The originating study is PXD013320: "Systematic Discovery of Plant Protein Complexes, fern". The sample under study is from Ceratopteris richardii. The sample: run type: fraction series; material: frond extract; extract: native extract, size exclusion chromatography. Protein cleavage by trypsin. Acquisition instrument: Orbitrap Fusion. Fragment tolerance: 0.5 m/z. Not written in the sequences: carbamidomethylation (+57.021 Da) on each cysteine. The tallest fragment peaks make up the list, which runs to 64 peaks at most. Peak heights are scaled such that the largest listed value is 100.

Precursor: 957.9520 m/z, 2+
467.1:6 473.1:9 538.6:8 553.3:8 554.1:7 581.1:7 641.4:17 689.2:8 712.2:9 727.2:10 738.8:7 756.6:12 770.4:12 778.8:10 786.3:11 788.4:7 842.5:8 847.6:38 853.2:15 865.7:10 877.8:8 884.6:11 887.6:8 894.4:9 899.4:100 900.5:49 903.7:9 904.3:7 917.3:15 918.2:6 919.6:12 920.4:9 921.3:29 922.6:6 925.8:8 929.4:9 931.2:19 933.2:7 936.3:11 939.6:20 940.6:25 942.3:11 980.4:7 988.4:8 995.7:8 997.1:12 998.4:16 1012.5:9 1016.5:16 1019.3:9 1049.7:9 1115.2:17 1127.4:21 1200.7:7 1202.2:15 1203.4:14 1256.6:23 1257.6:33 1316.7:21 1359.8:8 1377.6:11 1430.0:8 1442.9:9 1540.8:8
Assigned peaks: y3 = 467.1; y7 = 899.4; y8 = 1012.5; y9 = 1127.4; y10 = 1256.6; y12 = 1442.9; y13++ = 786.3; b4 = 473.1; b7 = 788.4; b9 = 1016.5; b12 = 1377.6; b6-H2O = 641.4; b7-H2O = 770.4; b9-H2O = 998.4; b12-H2O = 1359.8; a9 = 988.4; y7 iso1 = 900.5
Suggested sequence: ETLESVEDIPTYAEYR
Confidence: secure
Modified residues: none; Formula: C84H127N19O32; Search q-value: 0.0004; Taxon: Ceratopteris richardii